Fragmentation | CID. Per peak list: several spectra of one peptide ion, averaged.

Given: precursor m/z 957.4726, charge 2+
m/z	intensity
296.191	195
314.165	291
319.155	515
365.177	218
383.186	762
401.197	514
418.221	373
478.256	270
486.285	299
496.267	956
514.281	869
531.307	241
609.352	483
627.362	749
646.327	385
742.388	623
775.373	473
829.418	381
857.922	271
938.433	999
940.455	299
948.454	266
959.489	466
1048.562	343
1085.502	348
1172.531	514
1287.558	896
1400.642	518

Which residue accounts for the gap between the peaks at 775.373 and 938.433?
They sit 163.060 apart, and that matches tyrosine (Y) (residue mass 163.063).

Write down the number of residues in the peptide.
The peptide is 17 residues long.

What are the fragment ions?
y3 +DGK = 319.155, y4 +V = 418.221, y5 +L = 531.307, y6 +D = 646.327, y7 +E = 775.373, y8 +Y = 938.433, y9 +F = 1085.502, y10 +S = 1172.531, y11 +D = 1287.558, y12 +L = 1400.642, b3 +EAL = 314.165, b4 +S = 401.197, b5 +L = 514.281, b6 +L = 627.362, b7 +D = 742.388, b8 +S = 829.418, b4-H2O = 383.186, b5-H2O = 496.267, b6-H2O = 609.352, a5 = 486.285, precursor-H2O++ = 948.454

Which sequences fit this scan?
EALSLLDSFYEDLVDGK, near certain, 99%

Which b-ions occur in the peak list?
b3, b4, b5, b6, b7 and b8.